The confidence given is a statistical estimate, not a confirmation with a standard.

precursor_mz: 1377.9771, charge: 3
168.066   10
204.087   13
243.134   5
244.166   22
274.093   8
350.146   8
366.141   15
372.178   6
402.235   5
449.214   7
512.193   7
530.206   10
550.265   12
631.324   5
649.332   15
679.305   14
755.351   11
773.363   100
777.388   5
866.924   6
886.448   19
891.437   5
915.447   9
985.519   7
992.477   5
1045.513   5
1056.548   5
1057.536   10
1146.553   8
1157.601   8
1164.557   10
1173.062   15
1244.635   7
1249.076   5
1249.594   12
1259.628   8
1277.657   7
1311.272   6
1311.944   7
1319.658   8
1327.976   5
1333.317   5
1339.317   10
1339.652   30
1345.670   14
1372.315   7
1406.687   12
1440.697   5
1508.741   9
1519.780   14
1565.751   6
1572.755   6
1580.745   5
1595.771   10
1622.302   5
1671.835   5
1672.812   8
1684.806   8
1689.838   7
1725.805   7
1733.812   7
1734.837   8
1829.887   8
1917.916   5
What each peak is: 243.13 internal LE | 244.17 y2 | 350.15 internal PDH | 402.24 y4 | 449.21 internal PDHV | 530.21 internal PNC[Carbamidomethyl]GT | 550.27 b5 | 631.32 b6-H2O | 649.33 b6 | 755.35 y7-H2O | 773.36 y7 | 777.39 b7 | 866.92 y16^2 | 886.45 y8 | 891.44 b8 | 915.45 y17^2 | 985.52 y9 | 992.48 b9 | 1045.51 b10-H2O | 1056.55 y10 | 1146.55 b11-H2O | 1157.60 y11 | 1164.56 b11 | 1173.06 y22^2 | 1244.64 y12 | 1259.63 b12-H2O | 1277.66 b12 | 1311.27 y36^3 | 1345.67 y13 | 1372.32 prec-NH3^3 | 1406.69 b13 | 1508.74 y14 | 1519.78 b14 | 1595.77 y15 | 1689.84 b16-H3PO4 | 1733.81 y32-NH3^2 | 1829.89 y17 | 1917.92 y35^2
Sequence: VTPDHVQNTATLEITS[Phospho]PTTESPHSYTSTAVIPNC[Carbamidomethyl]GTPK, 90%
Mods: phosphorylation on S16 and carbamidomethylation on C34
Calculated monoisotopic mass: 4130.9144 Da
Intensity explained: 65%
Bond coverage: 25 of 37
Neutral mass: 4130.909 Da

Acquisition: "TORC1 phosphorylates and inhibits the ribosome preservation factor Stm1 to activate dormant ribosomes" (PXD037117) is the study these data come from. The study covers Saccharomyces cerevisiae and Homo sapiens. Sample details: extract: phosphopeptides (Fe(III)-IMAC enrichment). The instrument in this experiment was Orbitrap Fusion Lumos.